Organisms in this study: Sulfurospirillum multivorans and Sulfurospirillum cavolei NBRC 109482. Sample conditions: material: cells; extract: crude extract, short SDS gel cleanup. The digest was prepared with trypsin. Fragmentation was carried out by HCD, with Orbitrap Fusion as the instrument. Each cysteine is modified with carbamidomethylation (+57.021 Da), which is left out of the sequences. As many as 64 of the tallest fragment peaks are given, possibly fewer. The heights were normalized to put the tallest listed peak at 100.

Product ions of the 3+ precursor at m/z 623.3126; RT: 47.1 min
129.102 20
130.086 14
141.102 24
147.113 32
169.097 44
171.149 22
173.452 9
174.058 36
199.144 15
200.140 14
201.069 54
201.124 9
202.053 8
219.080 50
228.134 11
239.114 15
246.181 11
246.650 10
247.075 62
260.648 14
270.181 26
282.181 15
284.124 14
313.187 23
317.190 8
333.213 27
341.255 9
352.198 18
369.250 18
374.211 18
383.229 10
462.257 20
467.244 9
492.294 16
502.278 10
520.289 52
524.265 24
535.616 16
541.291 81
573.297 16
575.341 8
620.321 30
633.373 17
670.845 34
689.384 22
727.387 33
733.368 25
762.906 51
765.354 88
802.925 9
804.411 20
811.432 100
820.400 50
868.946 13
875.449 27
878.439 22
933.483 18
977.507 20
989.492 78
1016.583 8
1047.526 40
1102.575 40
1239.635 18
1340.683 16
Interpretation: MDPAITHINADNIESVK
Reliability: 0.99
Other contenders: none
Modifications: none; Elemental formula: C79H130N22O28S; Share of listed intensity explained: 62%; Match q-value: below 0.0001; Source protein: TonB-dependent receptor (SMUL_2852, A0AA86APL6); Position in protein: 99-115; Measured neutral mass: 1866.916 Da
Identified fragments: 129.10 [y1-18]; 130.09 [y1-17]; 141.10 [int. PA-28]; 147.11 [y1]; 169.10 [int. PA]; 200.14 [int. IN-28]; 219.08 [a2]; 228.13 [int. IN]; 239.11 [int. TH]; 246.18 [y2]; 247.08 [b2]; 282.18 [int. PAI]; 284.12 [int. DPA]; 333.21 [y3]; 352.20 [int. ITH]; 383.23 [int. PAIT]; 462.26 [y4]; 520.29 [int. PAITH]; 541.29 [y15^3]; 575.34 [y5]; 620.32 [y11^2]; 633.37 [int. PAITHI]; 670.85 [y12^2]; 689.38 [y6]; 727.39 [y13^2]; 762.91 [y14^2]; 802.93 [y15-17^2]; 804.41 [y7]; 811.43 [y15^2]; 868.95 [y16^2]; 875.45 [y8]; 989.49 [y9]; 1102.58 [y10]; 1239.64 [y11]; 1340.68 [y12]
Likely co-fragmented peptide: VVNLSGAGMLER, 2+, precursor 623.33. Ions: 199.14 [b2]; 313.19 [b3]; 733.37 [y7]; 820.40 [y8]; 933.48 [y9]; 1047.53 [y10]